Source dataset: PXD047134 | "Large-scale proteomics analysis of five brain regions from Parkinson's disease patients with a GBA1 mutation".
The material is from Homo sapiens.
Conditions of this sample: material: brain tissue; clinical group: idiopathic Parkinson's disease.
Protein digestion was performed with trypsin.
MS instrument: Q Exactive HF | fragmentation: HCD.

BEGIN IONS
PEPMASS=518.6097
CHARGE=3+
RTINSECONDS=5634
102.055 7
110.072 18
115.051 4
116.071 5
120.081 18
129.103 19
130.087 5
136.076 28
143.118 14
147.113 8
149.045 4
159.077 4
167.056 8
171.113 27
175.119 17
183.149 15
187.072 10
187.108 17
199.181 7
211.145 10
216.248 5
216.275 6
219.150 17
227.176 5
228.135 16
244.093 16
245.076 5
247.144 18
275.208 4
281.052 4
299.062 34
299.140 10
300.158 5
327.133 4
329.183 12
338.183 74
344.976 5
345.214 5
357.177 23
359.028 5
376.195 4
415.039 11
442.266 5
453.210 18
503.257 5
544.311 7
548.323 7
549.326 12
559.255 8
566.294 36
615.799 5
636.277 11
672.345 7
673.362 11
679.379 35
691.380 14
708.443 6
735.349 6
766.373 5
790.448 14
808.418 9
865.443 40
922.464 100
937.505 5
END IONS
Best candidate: PLLLSGTHVMEGSGR
Probability: 0.85
Lower-ranked matches: n/a
PTMs: none
Chemical formula: C66H112N20O21S
Precursor error: +2.6 ppm
Bonds covered: 7 of 14
Protein: Plasma membrane calcium-transporting ATPase 1 (ATP2B1, P20020)
Residues: 258-272
Observed mass: 1552.807 Da
Specificity: one end was not made by the enzyme
Order not fixed by the main ion series: P1-L2, S5-H8, M10-E11, G12-G14
Identified fragments: 175.119 y1 | 376.195 y4 | 636.277 y6 | 735.349 y7 | 559.255 y11++ | 615.799 y12++ | 672.345 y13++ | 211.145 b2 | 183.149 a2 | 102.055 imm(E) | 110.072 imm(H)